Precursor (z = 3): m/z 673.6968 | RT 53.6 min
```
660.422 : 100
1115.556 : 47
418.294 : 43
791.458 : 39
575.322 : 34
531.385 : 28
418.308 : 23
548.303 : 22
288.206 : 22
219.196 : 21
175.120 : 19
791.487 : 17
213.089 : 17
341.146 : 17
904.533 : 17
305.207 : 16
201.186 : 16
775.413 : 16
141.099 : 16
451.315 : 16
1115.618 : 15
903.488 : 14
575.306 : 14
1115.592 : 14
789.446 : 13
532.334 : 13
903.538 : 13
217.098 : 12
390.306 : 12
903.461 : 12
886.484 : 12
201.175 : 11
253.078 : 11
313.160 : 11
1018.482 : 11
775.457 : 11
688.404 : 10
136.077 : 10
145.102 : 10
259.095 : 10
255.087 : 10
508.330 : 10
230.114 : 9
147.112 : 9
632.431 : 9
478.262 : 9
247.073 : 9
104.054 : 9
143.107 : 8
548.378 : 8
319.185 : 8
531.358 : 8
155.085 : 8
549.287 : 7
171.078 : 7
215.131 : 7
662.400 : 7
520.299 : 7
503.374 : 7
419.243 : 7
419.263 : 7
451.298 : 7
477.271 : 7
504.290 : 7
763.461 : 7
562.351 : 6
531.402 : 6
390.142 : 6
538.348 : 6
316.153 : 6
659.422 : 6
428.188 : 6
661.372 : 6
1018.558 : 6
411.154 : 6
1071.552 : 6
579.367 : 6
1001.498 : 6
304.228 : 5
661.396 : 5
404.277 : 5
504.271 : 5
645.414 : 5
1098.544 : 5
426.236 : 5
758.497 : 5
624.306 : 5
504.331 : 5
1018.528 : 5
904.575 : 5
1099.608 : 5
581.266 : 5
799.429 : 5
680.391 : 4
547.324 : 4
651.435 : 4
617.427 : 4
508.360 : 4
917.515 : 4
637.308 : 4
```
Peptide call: [iTRAQ8plex]-ILEMIPDQSIASELR (confidence 99%)
Modified residues: an iTRAQ 8-plex tag on the N-terminus | Chemical formula: C81[13C]7H151N22[15N]O28S | Theoretical neutral mass: 2018.1025 Da | Mass error: -16.8 ppm | Matched intensity: 39% | Backbone bonds with an ion: 12 of 14 | Precursor neutral mass: 2018.069 Da | Residues whose order the peaks leave open: Q8-S9, S12-E13
Ions assigned:
imm(M) 104.054
y1 175.120
y2 288.206
internal PDQ 341.146
a1 390.306
b1 418.294
y4 504.271
b2 531.385
y10-H2O^2 549.287
y5 575.322
a3 632.431
b3 660.422
y6 688.404
b4 791.458
y8 903.488
b5 904.533
y9-NH3 1001.498
y9 1018.528
y10-NH3 1098.544
y10 1115.556

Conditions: Material from Arachis hypogaea was analysed. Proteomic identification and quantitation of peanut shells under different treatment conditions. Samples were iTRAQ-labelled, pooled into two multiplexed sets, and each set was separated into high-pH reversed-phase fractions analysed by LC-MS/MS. Conditions of this sample: run type: fraction series; material: shell; extract: high-pH reversed-phase peptide fraction; itraq channels: mixed treatment conditions. The proteins were cleaved with trypsin. The mass spectrometer used for acquisition was TripleTOF 5600.